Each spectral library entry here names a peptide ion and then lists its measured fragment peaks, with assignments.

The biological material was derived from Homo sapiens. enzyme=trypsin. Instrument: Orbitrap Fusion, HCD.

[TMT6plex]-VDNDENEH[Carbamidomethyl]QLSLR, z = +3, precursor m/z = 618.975
Peak: 156.11, Intensity: 2;
Peak: 158.09, Intensity: 8 (y1-NH3);
Peak: 167.09, Intensity: 100;
Peak: 173.13, Intensity: 5 (int. LS-CO);
Peak: 175.12, Intensity: 28 (y1);
Peak: 201.12, Intensity: 3 (int. LS);
Peak: 212.11, Intensity: 3;
Peak: 226.08, Intensity: 2 (int. EN-H2O);
Peak: 226.26, Intensity: 8;
Peak: 230.17, Intensity: 14 (intact tag);
Peak: 242.15, Intensity: 2 (int. QL);
Peak: 244.09, Intensity: 2 (int. EN);
Peak: 271.18, Intensity: 5 (y2-NH3);
Peak: 278.12, Intensity: 4;
Peak: 288.20, Intensity: 5 (y2);
Peak: 301.24, Intensity: 4 (a1);
Peak: 306.12, Intensity: 5 (int. EH[Carbamidomethyl]-H2O);
Peak: 323.15, Intensity: 5 (int. H[Carbamidomethyl]Q);
Peak: 324.13, Intensity: 4 (int. EH[Carbamidomethyl]);
Peak: 329.24, Intensity: 10 (b1);
Peak: 358.21, Intensity: 4 (y3-NH3);
Peak: 375.23, Intensity: 11 (y3);
Peak: 405.73, Intensity: 14 (y6++);
Peak: 418.22, Intensity: 2;
Peak: 444.26, Intensity: 18 (b2);
Peak: 461.25, Intensity: 3 (y7-H2O++);
Peak: 488.32, Intensity: 25 (y4);
Peak: 558.31, Intensity: 12 (b3);
Peak: 574.28, Intensity: 3;
Peak: 583.29, Intensity: 2;
Peak: 583.79, Intensity: 3;
Peak: 588.76, Intensity: 3;
Peak: 591.79, Intensity: 3 (y9++);
Peak: 597.77, Intensity: 7;
Peak: 598.37, Intensity: 4 (y5-H2O);
Peak: 599.35, Intensity: 11 (y5-NH3);
Peak: 601.35, Intensity: 4;
Peak: 606.28, Intensity: 4;
Peak: 606.77, Intensity: 5;
Peak: 607.63, Intensity: 2;
Peak: 613.30, Intensity: 5 (parent-NH3+++);
Peak: 616.38, Intensity: 34 (y5);
Peak: 626.36, Intensity: 3;
Peak: 628.79, Intensity: 8;
Peak: 670.31, Intensity: 2;
Peak: 673.33, Intensity: 33 (b4);
Peak: 675.32, Intensity: 2;
Peak: 684.30, Intensity: 6 (b9++);
Peak: 774.37, Intensity: 6;
Peak: 775.38, Intensity: 6;
Peak: 775.85, Intensity: 2 (b11-NH3++);
Peak: 802.38, Intensity: 15 (b5);
Peak: 810.46, Intensity: 21 (y6);
Peak: 820.41, Intensity: 2;
Peak: 871.40, Intensity: 3;
Peak: 888.42, Intensity: 5 (a6);
Peak: 916.42, Intensity: 16 (b6);
Peak: 921.49, Intensity: 4 (y7-H2O);
Peak: 939.50, Intensity: 6 (y7);
Peak: 1017.47, Intensity: 9 (a7);
Peak: 1045.46, Intensity: 20 (b7);
Peak: 1053.54, Intensity: 7 (y8);
Peak: 1054.56, Intensity: 2;
Peak: 1526.70, Intensity: 2
Certainty: good

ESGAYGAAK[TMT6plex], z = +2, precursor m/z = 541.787
Peak: 120.08, Intensity: 3;
Peak: 136.08, Intensity: 76 (Imm-Y);
Peak: 145.06, Intensity: 5 (int. SG);
Peak: 147.08, Intensity: 5;
Peak: 155.08, Intensity: 2;
Peak: 171.08, Intensity: 8;
Peak: 173.15, Intensity: 3;
Peak: 175.12, Intensity: 3;
Peak: 175.16, Intensity: 3;
Peak: 181.06, Intensity: 30;
Peak: 188.16, Intensity: 4;
Peak: 189.09, Intensity: 6 (a2);
Peak: 193.10, Intensity: 3 (int. YG-CO);
Peak: 199.07, Intensity: 12 (b2-H2O);
Peak: 207.11, Intensity: 6;
Peak: 210.09, Intensity: 20;
Peak: 216.10, Intensity: 7 (int. SGA);
Peak: 217.08, Intensity: 4 (b2);
Peak: 221.09, Intensity: 10 (int. YG);
Peak: 226.26, Intensity: 5;
Peak: 226.29, Intensity: 2;
Peak: 228.10, Intensity: 7;
Peak: 230.17, Intensity: 45 (intact tag);
Peak: 238.08, Intensity: 5;
Peak: 247.11, Intensity: 3;
Peak: 248.18, Intensity: 47;
Peak: 256.09, Intensity: 18 (b3-H2O);
Peak: 274.10, Intensity: 21 (b3);
Peak: 282.11, Intensity: 2;
Peak: 292.13, Intensity: 6 (int. GAY);
Peak: 299.13, Intensity: 19;
Peak: 300.12, Intensity: 2;
Peak: 308.18, Intensity: 4;
Peak: 317.14, Intensity: 7 (a4);
Peak: 322.17, Intensity: 2;
Peak: 327.13, Intensity: 12 (b4-H2O);
Peak: 329.24, Intensity: 6;
Peak: 343.25, Intensity: 3;
Peak: 344.20, Intensity: 3;
Peak: 345.14, Intensity: 6 (b4);
Peak: 345.20, Intensity: 6;
Peak: 359.21, Intensity: 4;
Peak: 374.13, Intensity: 2;
Peak: 376.27, Intensity: 43 (y1);
Peak: 392.14, Intensity: 2;
Peak: 433.30, Intensity: 3;
Peak: 438.78, Intensity: 4;
Peak: 442.32, Intensity: 6;
Peak: 447.31, Intensity: 55 (y2);
Peak: 458.28, Intensity: 4;
Peak: 506.28, Intensity: 5;
Peak: 513.35, Intensity: 3;
Peak: 518.35, Intensity: 27 (y3);
Peak: 552.30, Intensity: 2;
Peak: 552.79, Intensity: 5;
Peak: 553.28, Intensity: 4;
Peak: 562.35, Intensity: 2;
Peak: 571.36, Intensity: 2;
Peak: 574.37, Intensity: 4;
Peak: 575.37, Intensity: 100 (y4);
Peak: 643.34, Intensity: 3;
Peak: 738.43, Intensity: 35 (y5);
Peak: 809.47, Intensity: 3 (y6);
Peak: 866.49, Intensity: 3 (y7)
Certainty: firm

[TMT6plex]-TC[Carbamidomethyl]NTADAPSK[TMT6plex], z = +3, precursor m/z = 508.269
Peak: 136.08, Intensity: 12;
Peak: 173.15, Intensity: 9;
Peak: 175.12, Intensity: 24;
Peak: 176.16, Intensity: 12;
Peak: 188.08, Intensity: 6;
Peak: 226.25, Intensity: 12;
Peak: 226.28, Intensity: 30;
Peak: 230.17, Intensity: 90 (intact tag);
Peak: 248.18, Intensity: 38;
Peak: 273.21, Intensity: 10;
Peak: 280.68, Intensity: 41 (y3++);
Peak: 316.20, Intensity: 7 (y4++);
Peak: 322.15, Intensity: 9;
Peak: 322.66, Intensity: 10;
Peak: 330.67, Intensity: 32;
Peak: 331.22, Intensity: 20 (b1);
Peak: 344.67, Intensity: 60;
Peak: 345.20, Intensity: 100;
Peak: 348.25, Intensity: 9;
Peak: 353.67, Intensity: 20;
Peak: 366.19, Intensity: 11;
Peak: 366.68, Intensity: 16;
Peak: 376.28, Intensity: 54 (y1);
Peak: 380.19, Intensity: 10;
Peak: 438.20, Intensity: 9;
Peak: 445.29, Intensity: 9 (y2-H2O);
Peak: 462.23, Intensity: 8;
Peak: 463.31, Intensity: 99 (y2);
Peak: 464.31, Intensity: 13;
Peak: 473.31, Intensity: 7;
Peak: 480.27, Intensity: 45;
Peak: 491.25, Intensity: 31 (b2);
Peak: 492.26, Intensity: 17;
Peak: 560.36, Intensity: 96 (y3);
Peak: 569.68, Intensity: 8;
Peak: 577.29, Intensity: 15 (a3);
Peak: 595.13, Intensity: 8;
Peak: 605.29, Intensity: 48 (b3);
Peak: 631.40, Intensity: 11 (y4);
Peak: 678.34, Intensity: 11 (a4);
Peak: 688.32, Intensity: 15 (b4-H2O);
Peak: 706.33, Intensity: 27 (b4);
Peak: 732.35, Intensity: 8;
Peak: 746.42, Intensity: 18 (y5);
Peak: 766.31, Intensity: 8;
Peak: 858.51, Intensity: 9;
Peak: 892.40, Intensity: 62 (b6);
Peak: 1007.28, Intensity: 7
Certainty: firm